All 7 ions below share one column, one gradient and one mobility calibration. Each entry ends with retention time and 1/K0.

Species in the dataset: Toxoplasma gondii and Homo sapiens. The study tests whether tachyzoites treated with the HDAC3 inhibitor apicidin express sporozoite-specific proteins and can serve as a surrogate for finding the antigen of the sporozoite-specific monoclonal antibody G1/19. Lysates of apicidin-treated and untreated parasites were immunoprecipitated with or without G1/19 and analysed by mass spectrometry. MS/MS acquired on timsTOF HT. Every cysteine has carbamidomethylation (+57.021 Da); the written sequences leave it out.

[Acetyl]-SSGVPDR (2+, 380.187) RT 2.0 min; 1/K0 = 0.727
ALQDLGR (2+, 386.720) RT 4.4 min; 1/K0 = 0.749
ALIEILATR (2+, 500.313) RT 12.8 min; 1/K0 = 0.868
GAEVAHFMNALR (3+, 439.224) RT 9.8 min; 1/K0 = 0.757
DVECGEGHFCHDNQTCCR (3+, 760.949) RT 3.0 min; 1/K0 = 0.918
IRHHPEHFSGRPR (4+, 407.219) RT 1.5 min; 1/K0 = 0.773
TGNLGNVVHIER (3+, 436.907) RT 6.6 min; 1/K0 = 0.776